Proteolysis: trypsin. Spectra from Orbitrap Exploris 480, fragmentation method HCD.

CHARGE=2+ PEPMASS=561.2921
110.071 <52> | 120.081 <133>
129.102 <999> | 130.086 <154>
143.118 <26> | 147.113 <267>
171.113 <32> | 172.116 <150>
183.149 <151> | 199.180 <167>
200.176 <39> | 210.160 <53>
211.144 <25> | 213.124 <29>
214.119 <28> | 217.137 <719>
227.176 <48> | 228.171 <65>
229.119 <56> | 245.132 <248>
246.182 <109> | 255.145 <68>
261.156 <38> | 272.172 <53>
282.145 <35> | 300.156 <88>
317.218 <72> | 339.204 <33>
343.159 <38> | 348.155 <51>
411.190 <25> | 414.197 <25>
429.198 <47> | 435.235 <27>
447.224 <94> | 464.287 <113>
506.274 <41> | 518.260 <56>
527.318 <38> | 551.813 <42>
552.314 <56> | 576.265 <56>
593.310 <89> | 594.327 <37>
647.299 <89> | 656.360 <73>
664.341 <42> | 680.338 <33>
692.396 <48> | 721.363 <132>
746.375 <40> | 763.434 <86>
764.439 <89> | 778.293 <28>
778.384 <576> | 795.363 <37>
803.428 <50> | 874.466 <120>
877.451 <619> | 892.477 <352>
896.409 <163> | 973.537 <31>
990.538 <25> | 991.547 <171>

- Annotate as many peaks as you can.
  [(214.119, "internal VGG"), (217.137, "a2"), (245.132, "b2"), (255.145, "y2-17"), (272.172, "y2"), (435.235, "y3"), (506.274, "y4"), (593.310, "y5"), (664.341, "y6"), (721.363, "y7"), (778.384, "y8"), (877.451, "y9"), (990.538, "y10")]

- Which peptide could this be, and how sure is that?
  MIVGGASAYPR
Probability correct: 0.99
Further peaks fit a co-eluting peptide: KVEAVEFAVK, charge 2, m/z 560.32; its peaks: y1 147.113, b2 228.171, y2 246.182, y3 317.218, y4 464.287, b5 527.318, b6 656.360, y6 692.396, y7 763.434, b7 803.428, b8 874.466, y8 892.477, b9 973.537, y9 991.547